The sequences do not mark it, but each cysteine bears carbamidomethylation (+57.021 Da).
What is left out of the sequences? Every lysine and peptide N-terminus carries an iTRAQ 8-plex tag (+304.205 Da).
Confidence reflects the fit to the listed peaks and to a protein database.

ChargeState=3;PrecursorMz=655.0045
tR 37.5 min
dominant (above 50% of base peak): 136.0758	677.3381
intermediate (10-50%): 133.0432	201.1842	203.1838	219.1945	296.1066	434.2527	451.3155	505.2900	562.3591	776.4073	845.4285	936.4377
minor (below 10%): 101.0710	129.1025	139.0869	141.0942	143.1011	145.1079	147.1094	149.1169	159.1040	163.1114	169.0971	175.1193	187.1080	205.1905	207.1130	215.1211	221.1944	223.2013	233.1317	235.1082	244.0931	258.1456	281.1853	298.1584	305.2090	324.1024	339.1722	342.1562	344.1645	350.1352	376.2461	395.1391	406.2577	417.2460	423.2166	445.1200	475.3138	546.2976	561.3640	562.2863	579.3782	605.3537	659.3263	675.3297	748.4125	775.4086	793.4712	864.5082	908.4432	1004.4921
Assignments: 451.3155 (y1 +K), 579.3782 (y2 +Q), 793.4712 (y4 +DV), 864.5082 (y5 +A), 434.2527 (b1 +E), 505.2900 (b2 +A), 677.3381 (b4 +GD), 776.4073 (b5 +V), 936.4377 (b6 +C), 561.3640 (y2-H2O), 659.3263 (b4-H2O), 406.2577 (a1), 748.4125 (a5), 908.4432 (a6), 207.1130 (int. YA-CO), 235.1082 (int. YA), 244.0931 (int. AGD), 296.1066 (int. CY-CO), 324.1024 (int. CY), 350.1352 (int. YAD), 395.1391 (int. CYA), 101.0710 (Q immonium), 133.0432 (C(cam) immonium), 136.0758 (Y immonium), 305.2090 (intact tag)
First choice: EAGDVCYADVQK
Conf.: very high
Other candidates: none close
Error: -3.1 ppm
Matched intensity: 63%
Measured neutral mass: 1961.992 Da
Residues the ladder does not order: G3-D4, D9-V10

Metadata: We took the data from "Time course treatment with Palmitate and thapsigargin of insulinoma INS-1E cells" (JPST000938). The sample originates from Rattus rattus. The sample was digested using trypsin. Instrument = LTQ Orbitrap Velos; fragmentation = HCD.